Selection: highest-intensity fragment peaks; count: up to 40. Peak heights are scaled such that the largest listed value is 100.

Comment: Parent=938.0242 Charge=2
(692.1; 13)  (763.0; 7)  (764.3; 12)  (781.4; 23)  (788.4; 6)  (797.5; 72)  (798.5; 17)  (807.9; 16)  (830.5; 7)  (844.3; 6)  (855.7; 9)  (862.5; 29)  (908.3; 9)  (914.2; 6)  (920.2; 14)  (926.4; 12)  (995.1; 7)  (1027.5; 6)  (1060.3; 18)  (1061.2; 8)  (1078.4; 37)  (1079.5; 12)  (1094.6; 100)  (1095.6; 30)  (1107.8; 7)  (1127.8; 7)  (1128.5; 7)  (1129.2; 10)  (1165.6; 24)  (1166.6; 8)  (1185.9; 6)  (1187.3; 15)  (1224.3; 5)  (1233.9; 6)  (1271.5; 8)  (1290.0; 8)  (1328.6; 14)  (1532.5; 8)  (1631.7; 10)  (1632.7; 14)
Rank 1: LASFQYAPSIPPFIVPK, 0.90
Modified residues: none
Molecular formula: C93H139N19O22
Monoisotopic mass: 1874.0342 Da
Explained intensity: 59%
Bond coverage: 5 of 16
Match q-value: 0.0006
Neutral mass: 1874.034 Da
Labelled peaks: 692.1 b6-H2O, 764.3 b7-NH3, 781.4 b7, 797.5 y7, 798.5 y7 M+1, 1078.4 b10, 1079.5 b10 M+1, 1094.6 y10, 1095.6 y10 M+1, 1165.6 y11, 1166.6 y11 M+1, 1328.6 y12, 1631.7 b15

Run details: The specimen is from Oryza sativa. Conditions of this sample: material: undifferentiated cultured cells; extract: tryptic digest. The protease used was trypsin. The instrument in this experiment was LTQ Orbitrap. MS2 resolution: low (0.5 m/z tolerance).